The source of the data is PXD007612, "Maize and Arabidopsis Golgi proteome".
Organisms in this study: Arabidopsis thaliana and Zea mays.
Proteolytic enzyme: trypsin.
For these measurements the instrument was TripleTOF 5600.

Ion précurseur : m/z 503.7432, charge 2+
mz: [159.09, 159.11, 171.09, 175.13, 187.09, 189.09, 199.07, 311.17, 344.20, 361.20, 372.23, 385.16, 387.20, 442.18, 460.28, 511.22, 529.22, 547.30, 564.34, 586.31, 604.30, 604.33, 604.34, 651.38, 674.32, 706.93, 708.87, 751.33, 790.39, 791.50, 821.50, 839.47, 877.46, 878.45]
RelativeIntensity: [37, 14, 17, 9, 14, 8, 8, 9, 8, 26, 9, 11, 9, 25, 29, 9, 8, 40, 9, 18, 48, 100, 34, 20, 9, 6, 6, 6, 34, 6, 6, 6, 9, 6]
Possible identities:
- ESWGSVWR, 0.99
Modifications: none
Formula: C46H63N13O13
Matched intensity: 61%
Bond coverage: 7 of 7
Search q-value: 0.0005
Labelled peaks: imm. W at 159.09 | y1 at 175.13 | a2 at 189.09 | b2-H2O at 199.07 | y2 at 361.20 | b3-H2O at 385.16 | y6-NH3 2+ at 387.20 | b4-H2O at 442.18 | y3 at 460.28 | b5-H2O at 529.22 | y4 at 547.30 | y5-H2O at 586.31 | y5 at 604.33 | y6 at 790.39 | y7 at 877.46